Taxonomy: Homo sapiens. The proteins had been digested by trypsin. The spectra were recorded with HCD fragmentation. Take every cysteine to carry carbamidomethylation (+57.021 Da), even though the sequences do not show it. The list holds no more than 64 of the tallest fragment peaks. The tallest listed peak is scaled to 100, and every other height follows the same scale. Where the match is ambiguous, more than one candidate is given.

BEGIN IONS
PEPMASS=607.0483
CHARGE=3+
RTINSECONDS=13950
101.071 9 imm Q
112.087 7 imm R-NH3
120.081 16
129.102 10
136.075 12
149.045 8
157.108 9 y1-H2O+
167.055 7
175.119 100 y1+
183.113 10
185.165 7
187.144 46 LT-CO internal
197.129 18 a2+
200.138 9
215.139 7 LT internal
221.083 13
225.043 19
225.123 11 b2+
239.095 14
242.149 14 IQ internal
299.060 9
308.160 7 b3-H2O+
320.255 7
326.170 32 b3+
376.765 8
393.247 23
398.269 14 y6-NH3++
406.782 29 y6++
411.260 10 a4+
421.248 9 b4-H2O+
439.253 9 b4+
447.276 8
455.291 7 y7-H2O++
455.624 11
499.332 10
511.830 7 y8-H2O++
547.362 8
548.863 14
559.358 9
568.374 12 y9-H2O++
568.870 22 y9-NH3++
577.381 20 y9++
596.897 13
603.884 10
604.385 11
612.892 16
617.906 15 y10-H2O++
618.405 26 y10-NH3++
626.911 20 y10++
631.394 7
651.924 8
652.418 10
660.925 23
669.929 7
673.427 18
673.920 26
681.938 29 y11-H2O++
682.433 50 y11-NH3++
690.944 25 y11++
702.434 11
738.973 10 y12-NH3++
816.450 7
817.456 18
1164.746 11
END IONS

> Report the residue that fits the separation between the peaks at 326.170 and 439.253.
The distance between the peaks is 113.083, which fits the residue mass of leucine or isoleucine (L/I), 113.084.

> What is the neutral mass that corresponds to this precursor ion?
1818.123 Da, found by subtracting 1.00728 from the m/z and multiplying the difference by 3.

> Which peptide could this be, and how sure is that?
(pyro)-QLTIQVLLDRLVLRR (99%)

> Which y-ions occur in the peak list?
y1, y6, y9, y10 and y11.

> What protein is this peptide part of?
Vacuolar protein sorting-associated protein 16 homolog (VPS16, Q9H269), residues 447 to 461.